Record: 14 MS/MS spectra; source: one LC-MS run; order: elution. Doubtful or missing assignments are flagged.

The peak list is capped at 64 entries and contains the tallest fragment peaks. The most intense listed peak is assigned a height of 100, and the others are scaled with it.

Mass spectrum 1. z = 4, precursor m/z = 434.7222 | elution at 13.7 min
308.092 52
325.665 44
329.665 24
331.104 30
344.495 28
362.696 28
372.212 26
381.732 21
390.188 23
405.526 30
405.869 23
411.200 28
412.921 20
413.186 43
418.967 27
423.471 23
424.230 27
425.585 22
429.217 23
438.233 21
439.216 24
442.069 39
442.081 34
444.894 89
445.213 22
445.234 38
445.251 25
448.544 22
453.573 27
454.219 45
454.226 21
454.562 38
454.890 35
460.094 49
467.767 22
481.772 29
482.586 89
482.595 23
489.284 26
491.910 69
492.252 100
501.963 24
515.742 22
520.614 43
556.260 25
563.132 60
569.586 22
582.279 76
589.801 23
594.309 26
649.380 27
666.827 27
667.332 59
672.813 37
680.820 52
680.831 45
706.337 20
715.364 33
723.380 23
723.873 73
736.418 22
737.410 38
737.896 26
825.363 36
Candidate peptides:
- SSRNHQDLHRELLM - 90%
Formula: C71H118N26O23S; Precursor mass error: +0.8 ppm; Cleavages seen: 6 of 13; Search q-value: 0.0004; Source protein: Protein FAM107B (Fam107b, Q3TGF2); Protein's organism: Mus musculus; Measured neutral mass: 1734.860 Da; Stretches of unproven order: S1-N4, Q6-D7, L8-R10, L13-M14
Peak assignments:
445.213,b4
582.279,b5
825.363,b7
413.186,b7 2+
411.200,b10 3+
680.831,b11 2+
454.219,b11 3+
491.910,b12 3+

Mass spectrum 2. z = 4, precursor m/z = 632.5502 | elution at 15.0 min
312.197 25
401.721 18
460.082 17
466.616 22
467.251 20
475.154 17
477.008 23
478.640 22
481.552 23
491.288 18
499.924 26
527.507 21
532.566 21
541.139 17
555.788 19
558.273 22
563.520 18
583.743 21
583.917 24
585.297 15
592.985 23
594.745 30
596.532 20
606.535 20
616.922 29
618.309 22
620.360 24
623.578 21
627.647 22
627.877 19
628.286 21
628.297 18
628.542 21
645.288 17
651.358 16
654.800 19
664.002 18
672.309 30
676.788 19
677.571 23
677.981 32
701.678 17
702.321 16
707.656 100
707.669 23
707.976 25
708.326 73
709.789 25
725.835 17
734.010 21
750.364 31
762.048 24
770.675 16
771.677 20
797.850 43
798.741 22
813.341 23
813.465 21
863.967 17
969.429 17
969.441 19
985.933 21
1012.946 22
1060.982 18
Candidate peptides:
- FMKPGGENSRDYPDMAKEAGQKA - 90%
Formula: C107H167N31O36S2; Precursor mass error: +3.4 ppm; Cleavages seen: 6 of 22; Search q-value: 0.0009; Source protein: Sterol carrier protein 2 (Scp2, P32020); Protein's organism: Mus musculus; Measured neutral mass: 2526.172 Da; Stretches of unproven order: F1-M2, P4-G6, E7-D14, A16-Q21, K22-A23
Peak assignments:
401.721,y8 2+
467.251,y9 2+
1060.982,y20 2+
707.656,y20 3+
750.364,y21 3+
618.309,b6
797.850,b14 2+
770.675,b21 3+
585.297,y6-H2O
628.286,prec-NH3 4+
628.542,prec-NH3 4+ M+1

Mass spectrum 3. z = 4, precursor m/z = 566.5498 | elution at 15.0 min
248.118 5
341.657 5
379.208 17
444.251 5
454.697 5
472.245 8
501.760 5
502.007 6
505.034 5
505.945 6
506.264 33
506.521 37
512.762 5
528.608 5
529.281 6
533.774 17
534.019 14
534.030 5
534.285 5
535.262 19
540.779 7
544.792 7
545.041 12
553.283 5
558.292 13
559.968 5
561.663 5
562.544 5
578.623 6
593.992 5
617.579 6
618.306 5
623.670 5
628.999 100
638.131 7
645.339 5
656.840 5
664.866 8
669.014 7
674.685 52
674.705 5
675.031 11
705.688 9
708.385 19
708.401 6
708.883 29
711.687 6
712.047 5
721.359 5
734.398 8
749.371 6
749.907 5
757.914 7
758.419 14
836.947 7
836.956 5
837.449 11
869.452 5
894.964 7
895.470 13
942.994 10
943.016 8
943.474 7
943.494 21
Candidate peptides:
- IQHPDSAVSFRYKAKSWRS - 99%
Formula: C102H155N31O28; Precursor mass error: +1.9 ppm; Cleavages seen: 10 of 18; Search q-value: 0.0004; Source protein: Cytochrome P450 7B1 (Cyp7b1, Q60991); Protein's organism: Mus musculus; Measured neutral mass: 2262.170 Da; Stretches of unproven order: I1-Q2, P4-D5, F10-K13, S16-S19
Peak assignments:
535.262,y4
734.398,y6
664.866,y10 2+
708.385,y11 2+
757.914,y12 2+
529.281,y13 3+
836.947,y14 2+
558.292,y14 3+
942.994,y16 2+
628.999,y16 3+
674.685,y17 3+
506.264,y17 4+
379.208,b3
749.371,b7
534.285,b14 3+
645.339,y5-H2O
708.883,y11 2+ M+1
837.449,y14 2+ M+1
943.494,y16 2+ M+1

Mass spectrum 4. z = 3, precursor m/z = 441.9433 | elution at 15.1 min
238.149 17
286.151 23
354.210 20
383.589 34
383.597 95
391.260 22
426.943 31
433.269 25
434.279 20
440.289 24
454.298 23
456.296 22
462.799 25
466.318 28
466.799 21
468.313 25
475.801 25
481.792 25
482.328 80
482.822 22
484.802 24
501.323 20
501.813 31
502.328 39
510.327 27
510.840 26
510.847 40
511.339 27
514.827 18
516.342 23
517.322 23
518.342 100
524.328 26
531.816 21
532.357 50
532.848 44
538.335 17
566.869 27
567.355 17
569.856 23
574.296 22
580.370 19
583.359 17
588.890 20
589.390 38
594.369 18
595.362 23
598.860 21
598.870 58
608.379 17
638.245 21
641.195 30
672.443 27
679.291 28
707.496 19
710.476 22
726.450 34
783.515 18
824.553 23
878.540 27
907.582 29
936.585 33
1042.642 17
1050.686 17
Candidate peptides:
- KGPAALRKAGLLE - 90%
Formula: C59H106N18O16; Precursor mass error: +3.5 ppm; Cleavages seen: 5 of 12; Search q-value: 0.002; Source protein: Arginase-1 (Arg1, Q61176); Protein's organism: Mus musculus; Measured neutral mass: 1322.808 Da; Stretches of unproven order: K1-G2, P3-A4, A5-L6, R7-G10
Peak assignments:
569.856,y11 2+
354.210,b4
538.335,b6
475.801,b10 2+
588.890,b12 2+
466.799,b10-H2O 2+
580.370,b12-NH3 2+

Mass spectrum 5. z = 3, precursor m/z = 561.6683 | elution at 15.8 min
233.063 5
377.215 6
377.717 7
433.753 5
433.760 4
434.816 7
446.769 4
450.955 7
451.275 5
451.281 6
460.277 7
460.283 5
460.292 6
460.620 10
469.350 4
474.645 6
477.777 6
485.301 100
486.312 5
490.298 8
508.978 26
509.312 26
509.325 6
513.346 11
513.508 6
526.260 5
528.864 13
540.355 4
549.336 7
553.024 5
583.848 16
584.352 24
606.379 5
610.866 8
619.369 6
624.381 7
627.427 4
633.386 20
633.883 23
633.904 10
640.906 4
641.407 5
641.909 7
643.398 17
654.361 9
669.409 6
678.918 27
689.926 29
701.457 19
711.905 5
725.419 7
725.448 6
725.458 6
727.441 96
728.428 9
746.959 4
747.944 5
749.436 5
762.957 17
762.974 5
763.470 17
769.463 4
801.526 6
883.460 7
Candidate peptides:
- SAAPAGGDKKVIATKVLG - 90%
Formula: C74H131N21O23; Precursor mass error: +6.2 ppm; Cleavages seen: 8 of 17; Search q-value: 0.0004; Source protein: Y-box-binding protein 1 (Ybx1, P62960); Protein's organism: Mus musculus; Measured neutral mass: 1681.983 Da; Stretches of unproven order: S1-A2, G6-D8, I12-V16, L17-G18
Peak assignments:
701.457,y7
528.864,y10 2+
643.398,y13 2+
678.918,y14 2+
727.441,y15 2+
485.301,y15 3+
762.957,y16 2+
508.978,y16 3+
883.460,b10
747.944,b16 2+
606.379,y12-NH3 2+
469.350,internal KKVI
526.260,internal PAGGDK
509.312,y16 3+ M+1

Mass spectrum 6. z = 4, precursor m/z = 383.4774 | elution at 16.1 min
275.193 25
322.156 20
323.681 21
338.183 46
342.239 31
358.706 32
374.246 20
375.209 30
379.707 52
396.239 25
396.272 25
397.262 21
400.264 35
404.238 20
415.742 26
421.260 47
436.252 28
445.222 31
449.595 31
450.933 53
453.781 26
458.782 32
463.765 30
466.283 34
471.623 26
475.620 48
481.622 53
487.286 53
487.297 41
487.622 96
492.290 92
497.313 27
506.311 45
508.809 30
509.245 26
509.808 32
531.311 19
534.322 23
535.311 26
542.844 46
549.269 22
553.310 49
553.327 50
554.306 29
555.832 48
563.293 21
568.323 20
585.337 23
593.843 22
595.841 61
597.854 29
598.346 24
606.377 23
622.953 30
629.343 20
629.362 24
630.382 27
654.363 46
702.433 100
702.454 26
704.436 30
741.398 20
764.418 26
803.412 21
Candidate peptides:
- ALRSSTGRPIAFVR - 99%
Formula: C67H115N23O18; Precursor mass error: +0.9 ppm; Cleavages seen: 9 of 13; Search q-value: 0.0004; Source protein: SRA stem-loop-interacting RNA-binding protein, mitochondrial (Slirp, Q9D8T7); Protein's organism: Mus musculus; Measured neutral mass: 1529.880 Da; Stretches of unproven order: T6-R8, V13-R14
Peak assignments:
421.260,y3
492.290,y4
702.433,y6
508.809,y9 2+
595.841,y11 2+
449.595,y12 3+
487.286,y13 3+
463.765,b9 2+
555.832,b11 2+
629.362,b12 2+
404.238,y3-NH3
598.346,b6-H2O

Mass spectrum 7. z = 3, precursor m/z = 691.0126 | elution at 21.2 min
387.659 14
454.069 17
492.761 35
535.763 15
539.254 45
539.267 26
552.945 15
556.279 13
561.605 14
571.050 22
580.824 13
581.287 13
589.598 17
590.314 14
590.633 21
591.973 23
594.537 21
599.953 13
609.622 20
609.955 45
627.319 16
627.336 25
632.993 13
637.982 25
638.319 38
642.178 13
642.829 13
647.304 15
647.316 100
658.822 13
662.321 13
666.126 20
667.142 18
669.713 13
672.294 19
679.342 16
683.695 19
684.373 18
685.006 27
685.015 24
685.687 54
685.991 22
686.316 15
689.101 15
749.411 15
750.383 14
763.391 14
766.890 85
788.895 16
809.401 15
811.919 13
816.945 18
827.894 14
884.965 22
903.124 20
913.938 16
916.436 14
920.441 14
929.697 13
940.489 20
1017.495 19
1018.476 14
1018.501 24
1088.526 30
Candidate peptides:
- SSQHVPIPHATESSSHSGLL - 90%
Formula: C88H139N27O31; Precursor mass error: +1.4 ppm; Cleavages seen: 9 of 19; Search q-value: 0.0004; Source protein: tRNA N(3)-cytidine methyltransferase METTL2 (Mettl2, Q8BMK1); Protein's organism: Mus musculus; Measured neutral mass: 2070.016 Da; Stretches of unproven order: H4-V5, P6-I7, P8-H9, S13-G18
Peak assignments:
916.436,y9
1017.495,y10
1088.526,y11
766.890,y15 2+
884.965,y17 2+
632.993,y18 3+
539.254,b5
749.411,b7
642.829,b12 2+
913.938,b18 2+
535.763,y11-H2O 2+
940.489,y18-NH3 2+
685.006,prec-H2O 3+
1018.501,y10 M+1

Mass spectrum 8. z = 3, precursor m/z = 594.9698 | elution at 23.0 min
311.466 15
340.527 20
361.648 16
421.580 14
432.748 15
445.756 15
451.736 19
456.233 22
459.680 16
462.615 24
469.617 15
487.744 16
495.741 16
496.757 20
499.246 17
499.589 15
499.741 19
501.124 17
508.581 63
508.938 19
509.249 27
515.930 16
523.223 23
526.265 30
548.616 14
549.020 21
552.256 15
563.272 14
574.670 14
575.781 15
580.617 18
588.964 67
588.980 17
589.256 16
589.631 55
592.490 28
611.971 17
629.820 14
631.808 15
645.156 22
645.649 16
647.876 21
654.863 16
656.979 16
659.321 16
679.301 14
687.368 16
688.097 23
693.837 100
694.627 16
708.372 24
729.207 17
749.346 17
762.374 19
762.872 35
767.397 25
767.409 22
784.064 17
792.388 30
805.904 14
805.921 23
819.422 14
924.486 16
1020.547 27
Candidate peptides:
- [Acetyl]-TDRYTIHSQLEHLQ - 90%
Formula: C77H119N23O26; Precursor mass error: +10.0 ppm; Cleavages seen: 7 of 13; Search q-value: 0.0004; Source protein: Splicing factor 3B subunit 5 (Sf3b5, Q923D4); Protein's organism: Mus musculus; Measured neutral mass: 1781.888 Da; Stretches of unproven order: T1-D2, R3-T5, H7-S8, Q9-L10, L13-Q14
Peak assignments:
526.265,y4
767.409,y6
508.938,y12 3+
679.301,b5
792.388,b6
693.837,b11 2+
762.374,b12 2+
487.744,y8-NH3 2+
499.741,b8-H2O 2+
588.964,prec-H2O 3+
762.872,b12 2+ M+1

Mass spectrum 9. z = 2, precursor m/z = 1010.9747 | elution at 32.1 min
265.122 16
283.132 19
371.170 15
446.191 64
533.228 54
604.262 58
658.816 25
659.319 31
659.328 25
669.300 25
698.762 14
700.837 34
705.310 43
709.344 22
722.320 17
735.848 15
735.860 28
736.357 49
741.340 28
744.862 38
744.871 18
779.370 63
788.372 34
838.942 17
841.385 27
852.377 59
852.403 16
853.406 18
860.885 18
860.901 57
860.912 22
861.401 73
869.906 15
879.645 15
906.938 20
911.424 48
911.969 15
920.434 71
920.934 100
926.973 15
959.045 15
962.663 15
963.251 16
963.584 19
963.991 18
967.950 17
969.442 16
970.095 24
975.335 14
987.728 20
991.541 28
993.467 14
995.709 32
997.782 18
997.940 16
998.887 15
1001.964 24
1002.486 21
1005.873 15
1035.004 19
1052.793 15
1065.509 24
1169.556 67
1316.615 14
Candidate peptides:
- HTGSSGAAATQSLFTASYTY - 99%
Formula: C88H129N23O32; Precursor mass error: +8.6 ppm; Cleavages seen: 10 of 19; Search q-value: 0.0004; Source protein: Fructose-bisphosphate aldolase B (Aldob, Q91Y97); Protein's organism: Mus musculus; Measured neutral mass: 2019.935 Da; Stretches of unproven order: H1-A8, A9-T10, S12-L13
Peak assignments:
283.132,y2
446.191,y3
533.228,y4
604.262,y5
705.310,y6
852.377,y7
669.300,b8
841.385,b10
969.442,b11
1169.556,b13
1316.615,b14
658.816,b14 2+
709.344,b15 2+
744.862,b16 2+
788.372,b17 2+
869.906,b18 2+
920.434,b19 2+
265.122,y2-H2O
722.320,b9-H2O
700.837,b15-NH3 2+
735.848,b16-H2O 2+
736.357,b16-NH3 2+
779.370,b17-H2O 2+
860.901,b18-H2O 2+
861.401,b18-NH3 2+
911.424,b19-H2O 2+
1001.964,prec-H2O 2+
659.319,b14 2+ M+1
920.934,b19 2+ M+1

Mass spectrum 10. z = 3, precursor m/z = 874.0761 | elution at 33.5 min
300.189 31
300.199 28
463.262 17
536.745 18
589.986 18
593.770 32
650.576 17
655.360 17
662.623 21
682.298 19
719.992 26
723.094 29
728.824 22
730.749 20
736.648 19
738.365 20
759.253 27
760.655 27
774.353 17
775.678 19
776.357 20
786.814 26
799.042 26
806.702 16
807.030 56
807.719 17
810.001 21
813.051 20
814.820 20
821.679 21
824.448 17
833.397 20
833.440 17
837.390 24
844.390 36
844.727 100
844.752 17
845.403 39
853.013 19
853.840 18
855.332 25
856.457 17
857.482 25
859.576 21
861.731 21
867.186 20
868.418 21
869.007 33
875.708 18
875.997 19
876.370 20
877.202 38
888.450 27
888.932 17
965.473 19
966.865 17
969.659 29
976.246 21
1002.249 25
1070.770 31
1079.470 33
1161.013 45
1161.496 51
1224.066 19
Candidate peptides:
- [Acetyl]-AKEWGYASHNGPDHWHELYPIA - 60%
Measured neutral mass: 2619.206 Da
Peak assignments:
300.189,y3
463.262,y4
536.745,b9 2+
593.770,b10 2+
1079.470,b18 2+
1161.013,b19 2+

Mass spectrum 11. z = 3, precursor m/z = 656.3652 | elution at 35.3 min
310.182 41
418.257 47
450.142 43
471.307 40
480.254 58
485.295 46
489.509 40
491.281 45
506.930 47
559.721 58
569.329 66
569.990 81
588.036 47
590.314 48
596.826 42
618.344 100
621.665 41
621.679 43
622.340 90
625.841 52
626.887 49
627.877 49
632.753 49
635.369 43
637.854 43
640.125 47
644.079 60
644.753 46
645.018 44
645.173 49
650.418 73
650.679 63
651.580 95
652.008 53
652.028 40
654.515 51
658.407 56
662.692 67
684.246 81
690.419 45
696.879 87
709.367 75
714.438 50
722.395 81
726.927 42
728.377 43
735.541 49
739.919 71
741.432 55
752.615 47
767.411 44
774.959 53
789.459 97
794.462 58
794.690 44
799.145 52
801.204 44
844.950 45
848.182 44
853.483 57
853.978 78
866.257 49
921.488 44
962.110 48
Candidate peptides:
- NFQVTKLFAEAVQKSRT - 90%
Formula: C88H143N25O26; Precursor mass error: +5.2 ppm; Cleavages seen: 5 of 16; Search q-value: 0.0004; Source protein: Carbamoyl-phosphate synthase [ammonia], mitochondrial (Cps1, Q8C196); Protein's organism: Mus musculus; Measured neutral mass: 1966.074 Da; Stretches of unproven order: Q3-V4, T5-E10, A11-V12, Q13-T17
Peak assignments:
310.182,y5 2+
789.459,y7
739.919,y13 2+
853.483,y15 2+
618.344,y16 3+
650.679,prec-NH3 3+
853.978,y15 2+ M+1

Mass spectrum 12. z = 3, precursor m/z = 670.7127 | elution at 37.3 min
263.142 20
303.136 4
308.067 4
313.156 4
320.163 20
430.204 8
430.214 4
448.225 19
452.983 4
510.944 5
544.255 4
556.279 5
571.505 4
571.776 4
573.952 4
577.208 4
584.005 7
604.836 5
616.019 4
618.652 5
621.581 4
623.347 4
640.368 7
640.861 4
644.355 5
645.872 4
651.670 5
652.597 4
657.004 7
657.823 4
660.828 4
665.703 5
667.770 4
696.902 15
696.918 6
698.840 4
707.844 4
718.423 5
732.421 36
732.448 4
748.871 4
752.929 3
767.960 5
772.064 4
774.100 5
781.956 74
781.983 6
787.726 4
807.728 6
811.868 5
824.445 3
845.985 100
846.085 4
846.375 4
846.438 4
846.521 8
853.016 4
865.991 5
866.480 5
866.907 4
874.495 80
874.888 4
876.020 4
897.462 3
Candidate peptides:
- ALPRGSRVEIEAIAVQGPF - 90%
Formula: C90H148N26O26; Precursor mass error: +5.2 ppm; Cleavages seen: 7 of 18; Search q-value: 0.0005; Source protein: 2-iminobutanoate/2-iminopropanoate deaminase (Rida, P52760); Protein's organism: Mus musculus; Measured neutral mass: 2009.116 Da; Stretches of unproven order: A1-E11, P18-F19
Peak assignments:
263.142,y2
320.163,y3
448.225,y4
604.836,b11 2+
640.368,b12 2+
696.902,b13 2+
732.421,b14 2+
781.956,b15 2+
845.985,b16 2+
874.495,b17 2+
865.991,b17-NH3 2+

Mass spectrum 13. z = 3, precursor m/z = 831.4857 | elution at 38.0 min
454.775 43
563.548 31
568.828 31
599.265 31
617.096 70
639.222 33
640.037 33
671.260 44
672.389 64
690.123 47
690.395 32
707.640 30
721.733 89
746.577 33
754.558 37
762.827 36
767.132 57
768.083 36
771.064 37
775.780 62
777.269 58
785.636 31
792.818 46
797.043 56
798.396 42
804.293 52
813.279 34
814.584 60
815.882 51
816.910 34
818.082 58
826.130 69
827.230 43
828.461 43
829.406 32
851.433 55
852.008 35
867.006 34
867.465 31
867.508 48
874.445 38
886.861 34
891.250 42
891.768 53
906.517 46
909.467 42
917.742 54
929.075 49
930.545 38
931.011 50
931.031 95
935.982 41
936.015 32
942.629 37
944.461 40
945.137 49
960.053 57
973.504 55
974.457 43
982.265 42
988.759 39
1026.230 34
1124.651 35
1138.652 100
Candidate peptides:
- VAALPRGSRVEIEAIAVQGPFIKA - 60%
Measured neutral mass: 2491.435 Da
Peak assignments:
930.545,y9
454.775,b9 2+
568.828,b11 2+
867.006,b17 2+
931.031,b18 2+
867.508,b17 2+ M+1

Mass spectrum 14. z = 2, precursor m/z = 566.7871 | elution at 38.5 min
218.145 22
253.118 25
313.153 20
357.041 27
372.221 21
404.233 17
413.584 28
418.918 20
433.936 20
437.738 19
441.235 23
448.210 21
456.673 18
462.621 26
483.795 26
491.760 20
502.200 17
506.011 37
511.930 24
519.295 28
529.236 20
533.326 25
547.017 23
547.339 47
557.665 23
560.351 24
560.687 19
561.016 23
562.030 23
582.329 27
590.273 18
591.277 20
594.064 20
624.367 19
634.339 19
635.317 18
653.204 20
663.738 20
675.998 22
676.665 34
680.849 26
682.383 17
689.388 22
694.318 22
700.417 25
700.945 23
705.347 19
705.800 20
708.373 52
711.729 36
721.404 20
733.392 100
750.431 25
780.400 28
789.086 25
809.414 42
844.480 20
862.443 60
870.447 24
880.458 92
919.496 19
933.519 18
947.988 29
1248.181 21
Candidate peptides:
- ATKAFVDFFS - 90%
Formula: C55H77N11O15; Precursor mass error: -0.4 ppm; Cleavages seen: 4 of 9; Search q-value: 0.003; Source protein: Very-long-chain 3-oxoacyl-CoA reductase (Hsd17b12, O70503); Protein's organism: Mus musculus; Measured neutral mass: 1131.560 Da; Stretches of unproven order: A1-A4, V6-D7, F9-S10
Peak assignments:
253.118,y2
372.221,b4
519.295,b5
733.392,b7
880.458,b8
862.443,b8-H2O

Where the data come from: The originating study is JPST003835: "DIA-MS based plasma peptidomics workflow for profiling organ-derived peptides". Sample: Mus musculus. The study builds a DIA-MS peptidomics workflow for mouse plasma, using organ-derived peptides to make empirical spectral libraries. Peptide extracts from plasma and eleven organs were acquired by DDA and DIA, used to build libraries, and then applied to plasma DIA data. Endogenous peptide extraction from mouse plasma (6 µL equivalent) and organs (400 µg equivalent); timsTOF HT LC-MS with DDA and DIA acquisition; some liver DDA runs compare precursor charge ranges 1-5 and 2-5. Conditions of this sample: material: liver; extract: endogenous peptide extract. Which protease was used? None; the peptides were measured undigested. Instrument: timsTOF HT.